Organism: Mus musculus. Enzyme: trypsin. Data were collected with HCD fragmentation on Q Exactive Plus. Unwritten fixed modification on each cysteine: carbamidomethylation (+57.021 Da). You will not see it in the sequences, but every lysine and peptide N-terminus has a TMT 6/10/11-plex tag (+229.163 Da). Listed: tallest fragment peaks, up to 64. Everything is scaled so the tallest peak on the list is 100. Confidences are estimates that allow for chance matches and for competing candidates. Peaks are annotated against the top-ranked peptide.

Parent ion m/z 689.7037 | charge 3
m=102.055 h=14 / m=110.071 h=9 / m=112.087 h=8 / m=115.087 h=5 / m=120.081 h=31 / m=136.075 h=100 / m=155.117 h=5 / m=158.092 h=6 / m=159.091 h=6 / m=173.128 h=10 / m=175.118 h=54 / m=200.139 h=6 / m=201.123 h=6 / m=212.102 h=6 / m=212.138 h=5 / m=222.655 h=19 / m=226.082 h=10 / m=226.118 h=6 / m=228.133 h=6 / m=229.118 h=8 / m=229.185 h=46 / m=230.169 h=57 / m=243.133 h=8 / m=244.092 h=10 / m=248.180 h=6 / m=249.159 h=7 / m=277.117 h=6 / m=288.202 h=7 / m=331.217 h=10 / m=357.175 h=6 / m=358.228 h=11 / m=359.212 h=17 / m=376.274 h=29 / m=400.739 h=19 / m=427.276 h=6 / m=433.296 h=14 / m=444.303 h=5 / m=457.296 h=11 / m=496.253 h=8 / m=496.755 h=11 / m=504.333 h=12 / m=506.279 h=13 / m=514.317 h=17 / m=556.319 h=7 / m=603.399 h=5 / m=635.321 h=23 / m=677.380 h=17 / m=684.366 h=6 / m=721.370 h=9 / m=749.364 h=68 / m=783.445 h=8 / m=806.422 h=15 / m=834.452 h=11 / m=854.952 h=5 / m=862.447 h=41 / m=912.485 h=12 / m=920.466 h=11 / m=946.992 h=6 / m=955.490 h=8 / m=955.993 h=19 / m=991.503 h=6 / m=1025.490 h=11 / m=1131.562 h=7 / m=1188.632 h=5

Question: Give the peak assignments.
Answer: 175.118 [y1], 331.217 [y2], 444.303 [y3], 222.655 [y3++], 400.739 [y6++], 854.952 [y13++], 359.212 [b1], 506.279 [b2], 635.321 [b3], 749.364 [b4], 862.447 [b5], 946.992 [b13++], 158.092 [y1-NH3], 427.276 [y3-NH3], 556.319 [y4-NH3], 783.445 [y6-NH3], 912.485 [y7-NH3], 1188.632 [y9-NH3], 721.370 [a4], 834.452 [a5], 200.139 [internal NL-CO], 226.082 [internal EN-H2O], 228.133 [internal NL], 243.133 [internal IE], 244.092 [internal EN], 277.117 [internal FE], 357.175 [internal ENL], 102.055 [Imm-E], 112.087 [Imm-R-NH3], 120.081 [Imm-F], 136.075 [Imm-Y], 230.169 [cleaved tag]

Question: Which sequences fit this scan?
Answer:
* EFENLYIENLELRR: very strong, 99%

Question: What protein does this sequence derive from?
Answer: WD repeat-containing protein 37 (Wdr37, Q8CBE3), residues 68 to 81.

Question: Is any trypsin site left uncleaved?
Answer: 1, namely after R13.

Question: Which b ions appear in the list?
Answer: b1, b2, b3, b4, b5 and b13.